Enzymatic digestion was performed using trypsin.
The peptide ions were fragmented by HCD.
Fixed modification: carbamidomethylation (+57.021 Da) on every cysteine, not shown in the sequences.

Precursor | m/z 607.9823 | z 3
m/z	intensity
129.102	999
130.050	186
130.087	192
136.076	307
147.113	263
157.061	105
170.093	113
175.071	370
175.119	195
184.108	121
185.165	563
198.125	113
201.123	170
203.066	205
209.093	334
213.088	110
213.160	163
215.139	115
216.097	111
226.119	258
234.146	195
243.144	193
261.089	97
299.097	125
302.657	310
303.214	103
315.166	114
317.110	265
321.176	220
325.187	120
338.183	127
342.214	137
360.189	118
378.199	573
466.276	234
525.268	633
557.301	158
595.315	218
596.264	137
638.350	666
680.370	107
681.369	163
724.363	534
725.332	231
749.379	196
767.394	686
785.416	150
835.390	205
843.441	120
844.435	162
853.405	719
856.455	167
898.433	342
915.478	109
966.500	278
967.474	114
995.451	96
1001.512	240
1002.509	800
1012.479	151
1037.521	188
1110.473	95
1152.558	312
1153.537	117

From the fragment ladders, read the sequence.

The neutral mass is 1820.925 Da for the 3+ precursor at m/z 607.9823.

y-ion ladder, read starting at the C-terminus, from H2O plus a proton (19.018):
y1 147.113: +128.095 = K
y2 303.214: +156.101 = R
y3 466.276: +163.062 = Y
y4 595.315: +129.039 = E
y5 724.363: +129.048 = E
y6 853.405: +129.042 = E
y7 966.500: +113.095 = L/I
y8 1037.521: +71.021 = A
y9 1152.558: +115.037 = D
Last y -> MH+ (whole peptide): 669.37 = a gap, not read here

b-ion ladder, read starting at the N-terminus, from a single proton (1.007):
b2 243.144: +242.137 = a gap (could be E + L/I, or K + N, in either order)
b3 342.214: +99.070 = V
b5 557.301: +215.087 = a gap (could be N + T, or Q + S, in either order)
b7 785.416: +228.115 = a gap (could be D + L/I, or E + V, in either order)
b8 856.455: +71.039 = A

From b 557.301, y 1152.558 and the neutral mass: 113.08 = L/I

Together the steps give (242.137 Da)V(215.087 Da)LDALEEEYRK, with each open stretch written as its mass. Leu and Ile weigh the same, so both are written L.

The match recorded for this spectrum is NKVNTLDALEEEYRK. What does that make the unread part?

242.137 Da is NK, whose residues add up to 242.138.
215.087 Da is NT, whose residues add up to 215.091.
The peptide's calculated mass is 1820.927 Da.

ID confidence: 99%
Identified fragments:
ion	m/z
y1-H2O	129.102
y1-NH3	130.087
immonium Y	136.076
y1	147.113
b2-NH3	226.119
b2	243.144
y2	303.214
int(VNT)	315.166
b3-NH3	325.187
b3	342.214
y3	466.276
b5	557.301
y4	595.315
y5	724.363
b7-H2O	767.394
b7	785.416
y6-H2O	835.390
y6	853.405
b8	856.455
y7	966.500
y8	1037.521
y9	1152.558
Likely also present: DSNMELFGSSK (2+), giving b2 203.066, y2 234.146, b3 317.110, y3 321.176, y4 378.199, y5 525.268, y6 638.350, y8 898.433, y9 1012.479